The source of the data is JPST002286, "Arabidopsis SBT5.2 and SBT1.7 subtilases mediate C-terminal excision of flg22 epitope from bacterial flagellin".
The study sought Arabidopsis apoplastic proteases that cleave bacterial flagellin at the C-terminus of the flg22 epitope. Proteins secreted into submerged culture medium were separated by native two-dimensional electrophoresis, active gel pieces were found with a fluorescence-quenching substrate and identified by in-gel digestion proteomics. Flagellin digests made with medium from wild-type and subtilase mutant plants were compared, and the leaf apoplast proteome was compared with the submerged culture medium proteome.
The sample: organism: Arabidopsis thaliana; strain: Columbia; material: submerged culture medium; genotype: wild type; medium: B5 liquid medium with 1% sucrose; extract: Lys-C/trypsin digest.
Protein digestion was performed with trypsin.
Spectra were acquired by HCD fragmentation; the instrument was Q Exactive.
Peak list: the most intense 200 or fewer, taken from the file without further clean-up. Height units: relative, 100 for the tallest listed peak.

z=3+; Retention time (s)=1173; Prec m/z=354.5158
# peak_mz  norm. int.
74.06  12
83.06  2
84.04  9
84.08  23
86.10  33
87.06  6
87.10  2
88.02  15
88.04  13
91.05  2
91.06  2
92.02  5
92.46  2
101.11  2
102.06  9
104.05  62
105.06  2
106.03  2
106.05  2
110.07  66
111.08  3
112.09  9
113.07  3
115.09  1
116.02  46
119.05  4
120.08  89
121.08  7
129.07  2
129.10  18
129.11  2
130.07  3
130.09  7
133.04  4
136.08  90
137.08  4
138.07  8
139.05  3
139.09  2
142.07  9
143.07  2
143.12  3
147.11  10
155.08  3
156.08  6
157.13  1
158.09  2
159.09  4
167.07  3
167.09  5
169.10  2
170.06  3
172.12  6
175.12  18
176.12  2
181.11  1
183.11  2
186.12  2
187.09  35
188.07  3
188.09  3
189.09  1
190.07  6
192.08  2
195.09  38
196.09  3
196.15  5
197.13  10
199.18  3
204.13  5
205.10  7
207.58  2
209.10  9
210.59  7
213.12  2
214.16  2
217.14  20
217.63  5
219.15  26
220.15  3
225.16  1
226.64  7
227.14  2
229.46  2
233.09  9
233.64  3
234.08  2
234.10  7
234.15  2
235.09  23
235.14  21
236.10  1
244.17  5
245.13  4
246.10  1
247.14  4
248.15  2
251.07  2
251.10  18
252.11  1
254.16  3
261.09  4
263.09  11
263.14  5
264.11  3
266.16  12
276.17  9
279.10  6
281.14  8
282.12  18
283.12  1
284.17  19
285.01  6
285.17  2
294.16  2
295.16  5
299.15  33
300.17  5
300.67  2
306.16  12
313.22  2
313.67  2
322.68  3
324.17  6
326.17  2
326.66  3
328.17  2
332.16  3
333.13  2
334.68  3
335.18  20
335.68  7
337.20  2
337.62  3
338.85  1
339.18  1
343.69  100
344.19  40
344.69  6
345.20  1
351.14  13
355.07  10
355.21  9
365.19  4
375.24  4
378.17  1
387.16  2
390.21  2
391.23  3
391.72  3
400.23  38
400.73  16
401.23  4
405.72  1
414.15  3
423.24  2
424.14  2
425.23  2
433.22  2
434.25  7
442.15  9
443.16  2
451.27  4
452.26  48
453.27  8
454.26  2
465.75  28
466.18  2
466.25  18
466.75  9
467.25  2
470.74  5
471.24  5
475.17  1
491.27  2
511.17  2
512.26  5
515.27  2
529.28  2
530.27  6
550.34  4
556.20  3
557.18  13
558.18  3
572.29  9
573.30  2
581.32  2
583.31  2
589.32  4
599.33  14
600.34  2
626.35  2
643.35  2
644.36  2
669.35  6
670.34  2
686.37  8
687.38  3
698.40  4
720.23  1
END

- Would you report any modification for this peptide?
  No.

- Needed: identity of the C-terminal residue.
  The residue is arginine (R).

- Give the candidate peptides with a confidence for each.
  MMLPGSNRR
Probability correct: 0.99
Next best: nothing close

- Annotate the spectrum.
  - y1, 175.12
- y5, 589.32
- y5++, 295.16
- y6, 686.37
- y6++, 343.69
- y6+++, 229.46
- y7++, 400.23
- y8++, 465.75
- b2, 263.09
- y1-NH3, 158.09
- y4-NH3, 515.27
- y5-NH3, 572.29
- y6-NH3, 669.35
- y6-H2O++, 334.68
- y6-NH3++, 335.18
- y7-H2O++, 391.23
- y7-NH3++, 391.72
- a2, 235.09
- int PGSNR, 512.26
- immonium L/I, 86.10
- immonium N, 87.06
- immonium M, 104.05
- immonium R-NH3, 112.09
- immonium L/I isotope, 87.10
- immonium M isotope, 105.06
- y1 isotope, 176.12
- a2 isotope, 236.10
- y6-NH3++ isotope, 335.68
- y6++ isotope, 344.19
- y6++ 2nd isotope, 344.69
- y7++ isotope, 400.73
- y7++ 2nd isotope, 401.23
- y8++ isotope, 466.25
- y8++ 2nd isotope, 466.75
- y5-NH3 isotope, 573.30
- y6 isotope, 687.38
Likely also present: HGSC(cam)NYVFPAHK, charge 4, m/z 354.92; its peaks: y1 147.11, b2 195.09, b3 282.12, y2 284.17, y3 355.21, b4 442.15, y4 452.26, b5 556.20, y5 599.33, y6 698.40